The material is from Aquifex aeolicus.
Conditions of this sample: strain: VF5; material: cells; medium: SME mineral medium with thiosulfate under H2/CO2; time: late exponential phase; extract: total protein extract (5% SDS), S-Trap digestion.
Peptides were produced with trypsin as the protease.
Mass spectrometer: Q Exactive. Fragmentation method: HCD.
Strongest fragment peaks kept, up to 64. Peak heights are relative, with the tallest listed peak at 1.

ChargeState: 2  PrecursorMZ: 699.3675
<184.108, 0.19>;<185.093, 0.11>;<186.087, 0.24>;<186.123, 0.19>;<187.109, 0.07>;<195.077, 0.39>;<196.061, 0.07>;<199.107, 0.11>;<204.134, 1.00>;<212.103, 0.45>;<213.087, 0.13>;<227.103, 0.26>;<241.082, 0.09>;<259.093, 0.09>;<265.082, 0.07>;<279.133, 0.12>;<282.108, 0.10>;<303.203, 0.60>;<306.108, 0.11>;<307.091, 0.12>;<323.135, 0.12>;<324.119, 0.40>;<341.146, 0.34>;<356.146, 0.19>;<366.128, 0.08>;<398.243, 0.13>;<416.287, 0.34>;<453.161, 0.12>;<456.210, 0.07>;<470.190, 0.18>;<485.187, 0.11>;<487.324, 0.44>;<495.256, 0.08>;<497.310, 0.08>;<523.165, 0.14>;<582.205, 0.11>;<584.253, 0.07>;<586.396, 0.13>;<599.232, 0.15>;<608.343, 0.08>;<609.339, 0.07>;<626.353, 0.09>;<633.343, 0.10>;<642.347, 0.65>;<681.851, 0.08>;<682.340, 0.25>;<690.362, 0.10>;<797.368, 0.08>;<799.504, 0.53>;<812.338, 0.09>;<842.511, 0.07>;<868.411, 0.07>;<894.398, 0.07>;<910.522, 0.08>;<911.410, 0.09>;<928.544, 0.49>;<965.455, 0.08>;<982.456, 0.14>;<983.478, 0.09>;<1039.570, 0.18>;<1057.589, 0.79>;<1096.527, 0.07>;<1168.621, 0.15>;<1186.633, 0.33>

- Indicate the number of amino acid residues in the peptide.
  It contains 13 residues.

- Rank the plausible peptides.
  NPEEEVNVALVGK, probability 0.99

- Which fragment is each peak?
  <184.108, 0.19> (a2);<185.093, 0.11> (?);<186.087, 0.24> (?);<186.123, 0.19> (y2-H2O);<187.109, 0.07> (y2-NH3);<195.077, 0.39> (b2-NH3);<196.061, 0.07> (?);<199.107, 0.11> (int. PE-CO);<204.134, 1.00> (y2);<212.103, 0.45> (b2);<213.087, 0.13> (?);<227.103, 0.26> (int. PE);<241.082, 0.09> (int. EE-H2O);<259.093, 0.09> (int. EE);<265.082, 0.07> (?);<279.133, 0.12> (?);<282.108, 0.10> (?);<303.203, 0.60> (y3);<306.108, 0.11> (?);<307.091, 0.12> (?);<323.135, 0.12> (b3-H2O);<324.119, 0.40> (b3-NH3);<341.146, 0.34> (b3);<356.146, 0.19> (int. PEE);<366.128, 0.08> (?);<398.243, 0.13> (int. NVAL);<416.287, 0.34> (y4);<453.161, 0.12> (b4-NH3);<456.210, 0.07> (?);<470.190, 0.18> (b4);<485.187, 0.11> (int. PEEE);<487.324, 0.44> (y5);<495.256, 0.08> (?);<497.310, 0.08> (?);<523.165, 0.14> (?);<582.205, 0.11> (b5-NH3);<584.253, 0.07> (int. PEEEV);<586.396, 0.13> (y6);<599.232, 0.15> (b5);<608.343, 0.08> (?);<609.339, 0.07> (?);<626.353, 0.09> (?);<633.343, 0.10> (y12-H2O++);<642.347, 0.65> (y12++);<681.851, 0.08> (?);<682.340, 0.25> (?);<690.362, 0.10> (p-H2O++);<797.368, 0.08> (?);<799.504, 0.53> (y8);<812.338, 0.09> (b7);<842.511, 0.07> (?);<868.411, 0.07> (?);<894.398, 0.07> (?);<910.522, 0.08> (?);<911.410, 0.09> (b8);<928.544, 0.49> (y9);<965.455, 0.08> (?);<982.456, 0.14> (b9);<983.478, 0.09> (?);<1039.570, 0.18> (y10-H2O);<1057.589, 0.79> (y10);<1096.527, 0.07> (?);<1168.621, 0.15> (y11-H2O);<1186.633, 0.33> (y11)

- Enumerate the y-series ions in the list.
  y2, y3, y4, y5, y6, y8, y9, y10, y11 and y12.